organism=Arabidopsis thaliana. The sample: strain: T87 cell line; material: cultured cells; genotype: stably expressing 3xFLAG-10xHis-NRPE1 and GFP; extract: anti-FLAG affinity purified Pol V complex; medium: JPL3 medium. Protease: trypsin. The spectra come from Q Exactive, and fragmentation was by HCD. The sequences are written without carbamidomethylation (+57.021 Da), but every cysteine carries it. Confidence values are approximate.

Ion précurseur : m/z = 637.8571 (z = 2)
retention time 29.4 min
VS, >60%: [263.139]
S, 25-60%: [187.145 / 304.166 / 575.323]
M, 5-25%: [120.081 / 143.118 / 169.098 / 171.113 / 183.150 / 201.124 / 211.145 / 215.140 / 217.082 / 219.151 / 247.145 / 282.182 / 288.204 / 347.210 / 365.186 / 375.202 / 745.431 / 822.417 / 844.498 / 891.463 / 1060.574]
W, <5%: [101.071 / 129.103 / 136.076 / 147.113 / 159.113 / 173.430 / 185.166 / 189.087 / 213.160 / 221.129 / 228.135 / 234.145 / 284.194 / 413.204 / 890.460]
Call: TLSEVGLPIMSK (secure)
Mods: none
Monoisotopic mass: 1273.6952 Da
Mass error: +3.5 ppm
Bond coverage: 7 of 11
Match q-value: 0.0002
Precursor neutral mass: 1273.700 Da
Peaks accounted for: 147.113 = y1; 234.145 = y2; 365.186 = y3; 575.323 = y5; 745.431 = y7; 844.498 = y8; 1060.574 = y10; 215.140 = b2; 129.103 = y1-H2O; 413.204 = b4-H2O; 187.145 = a2